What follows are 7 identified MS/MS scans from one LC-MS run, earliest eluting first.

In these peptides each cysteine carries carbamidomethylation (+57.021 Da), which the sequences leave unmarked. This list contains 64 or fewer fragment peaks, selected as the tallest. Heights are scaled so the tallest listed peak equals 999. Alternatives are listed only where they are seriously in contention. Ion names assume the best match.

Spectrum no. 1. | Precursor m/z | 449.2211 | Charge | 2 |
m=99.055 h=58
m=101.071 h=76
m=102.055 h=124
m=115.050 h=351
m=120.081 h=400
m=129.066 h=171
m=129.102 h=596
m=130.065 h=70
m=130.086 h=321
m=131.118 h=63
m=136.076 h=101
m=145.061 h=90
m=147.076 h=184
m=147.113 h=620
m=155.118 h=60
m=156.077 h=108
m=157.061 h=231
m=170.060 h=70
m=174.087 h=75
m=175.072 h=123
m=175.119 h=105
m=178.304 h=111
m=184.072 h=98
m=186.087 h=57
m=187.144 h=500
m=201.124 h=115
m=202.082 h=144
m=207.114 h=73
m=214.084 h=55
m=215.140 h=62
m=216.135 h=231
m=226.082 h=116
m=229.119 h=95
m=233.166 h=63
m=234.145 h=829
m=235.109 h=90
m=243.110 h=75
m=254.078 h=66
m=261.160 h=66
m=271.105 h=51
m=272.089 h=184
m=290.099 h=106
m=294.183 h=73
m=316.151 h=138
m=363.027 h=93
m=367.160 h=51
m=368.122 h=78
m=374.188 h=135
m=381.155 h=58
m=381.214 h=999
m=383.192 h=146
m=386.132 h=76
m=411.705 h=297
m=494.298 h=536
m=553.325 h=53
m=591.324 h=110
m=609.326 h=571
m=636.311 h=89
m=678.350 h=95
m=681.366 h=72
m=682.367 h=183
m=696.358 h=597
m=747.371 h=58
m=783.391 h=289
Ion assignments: 147.11 (y1 +K); 294.18 (y2 +F); 381.21 (y3 +S); 494.30 (y4 +L); 609.33 (y5 +D); 696.36 (y6 +S); 783.39 (y7 +S); 202.08 (b2 +NS); 129.10 (y1-H2O); 130.09 (y1-NH3); 678.35 (y6-H2O); 383.19 (y7-H2O^2+); 184.07 (b2-H2O); 271.11 (b3-H2O); 272.09 (b3-NH3); 386.13 (b4-H2O); 174.09 (a2); 147.08 (internal-SS-CO); 157.06 (internal-SS-H2O); 175.07 (internal-SS); 201.12 (internal-LS); 207.11 (internal-SF-CO); 229.12 (internal-DL); 235.11 (internal-SF); 290.10 (internal-SSD); 316.15 (internal-SDL); 120.08 (Imm-F)
Best candidate: NSSDLSFK (very strong)
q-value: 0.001
Order taken from the database: none

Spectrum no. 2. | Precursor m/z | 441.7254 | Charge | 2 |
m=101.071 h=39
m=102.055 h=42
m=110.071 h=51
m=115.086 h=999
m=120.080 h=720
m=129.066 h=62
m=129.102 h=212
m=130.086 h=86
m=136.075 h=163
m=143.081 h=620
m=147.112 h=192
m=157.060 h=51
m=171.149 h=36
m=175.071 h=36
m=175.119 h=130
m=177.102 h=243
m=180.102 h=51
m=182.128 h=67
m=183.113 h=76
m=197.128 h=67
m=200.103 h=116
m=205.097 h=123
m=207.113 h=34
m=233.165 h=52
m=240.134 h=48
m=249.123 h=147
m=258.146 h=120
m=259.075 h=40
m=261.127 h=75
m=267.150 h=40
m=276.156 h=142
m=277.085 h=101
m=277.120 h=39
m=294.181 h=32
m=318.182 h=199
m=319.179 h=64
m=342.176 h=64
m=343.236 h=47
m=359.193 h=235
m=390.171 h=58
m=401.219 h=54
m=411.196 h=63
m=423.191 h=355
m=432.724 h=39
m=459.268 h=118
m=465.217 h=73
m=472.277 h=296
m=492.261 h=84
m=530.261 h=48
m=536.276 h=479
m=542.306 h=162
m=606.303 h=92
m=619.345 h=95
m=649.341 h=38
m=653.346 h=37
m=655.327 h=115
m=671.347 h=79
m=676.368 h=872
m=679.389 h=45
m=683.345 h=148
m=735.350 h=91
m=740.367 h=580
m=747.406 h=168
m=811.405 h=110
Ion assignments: 147.11 (y1 +K); 276.16 (y2 +E); 423.19 (y3 +M[+15.9949]); 536.28 (y4 +L); 683.35 (y5 +F); 342.18 (y5^2+); 740.37 (y6 +G); 811.41 (y7 +A); 143.08 (b2 +AA); 200.10 (b3 +G); 129.10 (y1-H2O); 130.09 (y1-NH3); 258.15 (y2-H2O); 359.19 (y3-CH4SO); 472.28 (y4-CH4SO); 619.35 (y5-CH4SO); 676.37 (y6-CH4SO); 747.41 (y7-CH4SO); 115.09 (a2); 432.72 (precursor-H2O^2+); 101.07 (internal-AG-CO); 129.07 (internal-AG); 177.10 (internal-GF-CO); 205.10 (internal-GF); 259.08 (internal-M[+15.9949]E-H2O); 261.13 (internal-LM[+15.9949]); 277.09 (internal-M[+15.9949]E); 318.18 (internal-GFL); 390.17 (internal-LM[+15.9949]E); 465.22 (internal-GFLM[+15.9949]); 102.06 (Imm-E); 120.08 (Imm-F)
Best candidate: AAGFLM[+15.9949]EK (very strong)
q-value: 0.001
Order taken from the database: none

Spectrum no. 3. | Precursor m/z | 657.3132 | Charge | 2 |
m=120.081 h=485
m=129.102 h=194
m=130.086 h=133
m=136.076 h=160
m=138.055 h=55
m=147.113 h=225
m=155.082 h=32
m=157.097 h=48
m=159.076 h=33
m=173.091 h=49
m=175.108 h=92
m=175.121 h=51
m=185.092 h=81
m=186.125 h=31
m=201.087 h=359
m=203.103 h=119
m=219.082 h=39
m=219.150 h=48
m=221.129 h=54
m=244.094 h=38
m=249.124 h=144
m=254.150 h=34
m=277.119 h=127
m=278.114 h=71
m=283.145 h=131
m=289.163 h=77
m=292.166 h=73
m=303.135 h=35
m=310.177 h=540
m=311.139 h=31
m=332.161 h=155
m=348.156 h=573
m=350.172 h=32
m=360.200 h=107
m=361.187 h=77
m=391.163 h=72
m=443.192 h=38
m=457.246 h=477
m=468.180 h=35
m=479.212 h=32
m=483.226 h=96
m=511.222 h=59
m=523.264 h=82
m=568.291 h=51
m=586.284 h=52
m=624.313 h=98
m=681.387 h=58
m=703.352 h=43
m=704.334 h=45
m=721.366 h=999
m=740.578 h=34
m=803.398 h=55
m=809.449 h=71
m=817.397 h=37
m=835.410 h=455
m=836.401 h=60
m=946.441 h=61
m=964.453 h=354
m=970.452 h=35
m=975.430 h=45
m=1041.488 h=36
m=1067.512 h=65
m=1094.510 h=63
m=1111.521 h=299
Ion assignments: 175.12 (y1 +R); 289.16 (y3 +GG); 360.20 (y4 +A); 523.26 (y5 +Y); 624.31 (y6 +T); 721.37 (y7 +P); 361.19 (y7^2+); 835.41 (y8 +N); 964.45 (y9 +E); 1111.52 (y10 +F); 203.10 (b2 +TT); 350.17 (b3 +F); 479.21 (b4 +E); 703.35 (y7-H2O); 704.33 (y7-NH3); 817.40 (y8-H2O); 946.44 (y9-H2O); 185.09 (b2-H2O); 332.16 (b3-H2O); 175.11 (a2); 221.13 (internal-TF-CO); 244.09 (internal-EN); 249.12 (internal-TF); 277.12 (internal-FE); 391.16 (internal-FEN); 120.08 (Imm-F); 136.08 (Imm-Y)
Best candidate: TTFENPTYAGGR (very strong)
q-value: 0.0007
Order taken from the database: none

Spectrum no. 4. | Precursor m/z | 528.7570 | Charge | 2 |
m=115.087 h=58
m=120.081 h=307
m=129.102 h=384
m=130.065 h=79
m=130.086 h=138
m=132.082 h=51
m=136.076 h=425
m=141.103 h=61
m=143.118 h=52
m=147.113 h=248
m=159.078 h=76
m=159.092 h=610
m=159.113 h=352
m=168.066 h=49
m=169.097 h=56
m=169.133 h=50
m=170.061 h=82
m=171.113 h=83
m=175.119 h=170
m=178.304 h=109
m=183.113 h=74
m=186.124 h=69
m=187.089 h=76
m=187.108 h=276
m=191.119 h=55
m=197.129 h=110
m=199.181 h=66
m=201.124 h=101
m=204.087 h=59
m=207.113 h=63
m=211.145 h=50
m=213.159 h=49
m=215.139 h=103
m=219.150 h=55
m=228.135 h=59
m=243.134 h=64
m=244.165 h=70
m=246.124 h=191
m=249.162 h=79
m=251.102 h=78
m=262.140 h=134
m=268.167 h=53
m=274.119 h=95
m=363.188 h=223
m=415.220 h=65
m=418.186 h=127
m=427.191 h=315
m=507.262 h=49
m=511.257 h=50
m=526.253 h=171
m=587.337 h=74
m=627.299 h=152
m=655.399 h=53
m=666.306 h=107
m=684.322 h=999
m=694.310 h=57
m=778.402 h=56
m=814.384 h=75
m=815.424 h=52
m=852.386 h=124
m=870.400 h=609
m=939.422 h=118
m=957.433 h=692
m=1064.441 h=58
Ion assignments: 147.11 (y1 +K); 262.14 (y2 +D); 363.19 (y3 +T); 526.25 (y4 +Y); 627.30 (y5 +T); 684.32 (y6 +G); 870.40 (y7 +W); 957.43 (y8 +S); 187.11 (b2 +VS); 129.10 (y1-H2O); 130.09 (y1-NH3); 666.31 (y6-H2O); 852.39 (y7-H2O); 427.19 (y7-NH3^2+); 939.42 (y8-H2O); 169.10 (b2-H2O); 159.11 (a2); 159.08 (internal-GT); 246.12 (internal-SW-CO); 274.12 (internal-SW); 136.08 (Imm-Y); 159.09 (Imm-W)
Best candidate: VSWGTYTDK (very strong)
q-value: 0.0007
Order taken from the database: none

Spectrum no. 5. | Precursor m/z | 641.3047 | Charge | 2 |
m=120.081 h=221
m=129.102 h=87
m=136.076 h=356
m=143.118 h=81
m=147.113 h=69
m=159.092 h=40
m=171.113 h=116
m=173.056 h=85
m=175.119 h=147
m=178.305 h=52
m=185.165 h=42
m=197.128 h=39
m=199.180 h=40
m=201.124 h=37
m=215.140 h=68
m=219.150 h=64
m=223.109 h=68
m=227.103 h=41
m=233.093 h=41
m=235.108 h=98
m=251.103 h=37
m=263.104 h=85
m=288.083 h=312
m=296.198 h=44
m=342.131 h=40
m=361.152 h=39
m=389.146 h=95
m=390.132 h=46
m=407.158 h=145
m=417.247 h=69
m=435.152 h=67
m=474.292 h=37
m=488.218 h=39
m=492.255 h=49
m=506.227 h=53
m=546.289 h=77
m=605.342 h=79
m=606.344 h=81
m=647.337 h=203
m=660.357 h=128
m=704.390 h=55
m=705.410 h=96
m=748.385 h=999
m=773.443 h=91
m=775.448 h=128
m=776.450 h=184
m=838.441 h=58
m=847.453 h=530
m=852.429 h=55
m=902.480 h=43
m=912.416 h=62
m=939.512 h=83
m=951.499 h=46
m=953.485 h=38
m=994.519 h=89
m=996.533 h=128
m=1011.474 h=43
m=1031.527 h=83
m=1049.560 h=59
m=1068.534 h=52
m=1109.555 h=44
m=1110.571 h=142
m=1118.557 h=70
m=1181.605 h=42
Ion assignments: 175.12 (y1 +R); 417.25 (y3 +IE); 546.29 (y4 +E); 847.45 (y7 +ITS); 994.52 (y8 +F); 1109.56 (y9 +D); 173.06 (b2 +GD); 288.08 (b3 +D); 435.15 (b4 +F); 407.16 (a4); 120.08 (Imm-F)
Best candidate: GDDFITSEIER (strong)
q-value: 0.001
Order taken from the database: G1-D2, I5-S7, I9-E10

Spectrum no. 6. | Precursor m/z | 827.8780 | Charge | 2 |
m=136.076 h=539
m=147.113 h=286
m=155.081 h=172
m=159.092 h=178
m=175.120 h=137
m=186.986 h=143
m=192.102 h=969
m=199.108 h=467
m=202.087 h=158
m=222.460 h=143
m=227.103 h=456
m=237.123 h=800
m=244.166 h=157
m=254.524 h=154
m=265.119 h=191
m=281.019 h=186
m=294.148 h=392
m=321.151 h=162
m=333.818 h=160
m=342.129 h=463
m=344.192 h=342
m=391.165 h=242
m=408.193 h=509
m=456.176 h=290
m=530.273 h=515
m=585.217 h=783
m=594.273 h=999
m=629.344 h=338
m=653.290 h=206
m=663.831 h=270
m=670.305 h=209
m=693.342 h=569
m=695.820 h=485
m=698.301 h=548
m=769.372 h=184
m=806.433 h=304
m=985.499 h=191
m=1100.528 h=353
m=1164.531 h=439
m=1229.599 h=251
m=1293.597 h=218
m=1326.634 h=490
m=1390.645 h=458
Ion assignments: 147.11 (y1 +K); 294.15 (y2 +M[+15.9949]); 408.19 (y3 +N); 594.27 (y4 +W); 693.34 (y5 +V); 806.43 (y6 +I); 1164.53 (y9 +DNE); 1293.60 (y10 +E); 1390.65 (y11 +P); 695.82 (y11^2+); 265.12 (b2 +YT); 344.19 (y3-CH4SO); 391.17 (y3-NH3); 530.27 (y4-CH4SO); 629.34 (y5-CH4SO); 1326.63 (y11-CH4SO); 237.12 (a2); 199.11 (internal-TP); 227.10 (internal-PE); 342.13 (internal-PED); 456.18 (internal-PEDN); 585.22 (internal-PEDNE); 698.30 (internal-PEDNEI); 136.08 (Imm-Y); 159.09 (Imm-W)
Best candidate: YTPEDNEIVWNM[+15.9949]K (very strong)
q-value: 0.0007
Order taken from the database: Y1-T2, D5-E7

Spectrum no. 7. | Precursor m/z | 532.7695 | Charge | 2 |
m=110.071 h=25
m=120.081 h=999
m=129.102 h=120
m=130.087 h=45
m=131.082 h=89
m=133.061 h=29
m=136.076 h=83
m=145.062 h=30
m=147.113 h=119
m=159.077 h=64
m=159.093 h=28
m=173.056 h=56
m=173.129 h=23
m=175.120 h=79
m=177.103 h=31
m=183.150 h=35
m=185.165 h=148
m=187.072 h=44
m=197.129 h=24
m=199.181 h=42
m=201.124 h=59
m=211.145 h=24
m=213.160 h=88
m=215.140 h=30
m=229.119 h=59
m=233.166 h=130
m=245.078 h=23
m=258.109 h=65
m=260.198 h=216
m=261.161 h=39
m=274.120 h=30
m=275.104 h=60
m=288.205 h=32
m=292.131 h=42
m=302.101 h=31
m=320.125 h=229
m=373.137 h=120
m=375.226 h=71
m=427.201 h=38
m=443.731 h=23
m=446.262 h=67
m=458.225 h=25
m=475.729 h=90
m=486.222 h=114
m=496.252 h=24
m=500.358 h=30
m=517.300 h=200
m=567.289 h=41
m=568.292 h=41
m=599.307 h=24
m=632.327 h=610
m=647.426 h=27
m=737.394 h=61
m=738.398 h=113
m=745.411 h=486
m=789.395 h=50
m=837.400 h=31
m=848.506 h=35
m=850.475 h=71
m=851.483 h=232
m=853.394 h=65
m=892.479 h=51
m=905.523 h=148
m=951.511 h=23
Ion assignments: 147.11 (y1 +K); 260.20 (y2 +L); 375.23 (y3 +D); 446.26 (y4 +A); 517.30 (y5 +A); 632.33 (y6 +D); 745.41 (y7 +I); 892.48 (y8 +F); 173.06 (b2 +DG); 320.13 (b3 +F); 129.10 (y1-H2O); 130.09 (y1-NH3); 145.06 (a2); 292.13 (a3); 159.08 (internal-DA-CO); 187.07 (internal-DA); 201.12 (internal-ID-CO); 229.12 (internal-ID); 233.17 (internal-FI-CO); 258.11 (internal-DAA); 261.16 (internal-FI); 373.14 (internal-DAAD); 120.08 (Imm-F)
Best candidate: DGFIDAADLK (very strong)
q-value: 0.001
Order taken from the database: D1-G2
Probably mixed in: IVLGLATYGR, 2+, precursor 531.82. Ions: 175.12 (y1); 213.16 (b2); 496.25 (y4); 567.29 (y5); 737.39 (y7); 850.48 (y8)

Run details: The sample: organism: Colpophyllia natans; material: coral nubbin (tissue with skeleton). Protease for the digest: trypsin. The mass spectrometer used for acquisition was Orbitrap Fusion Lumos.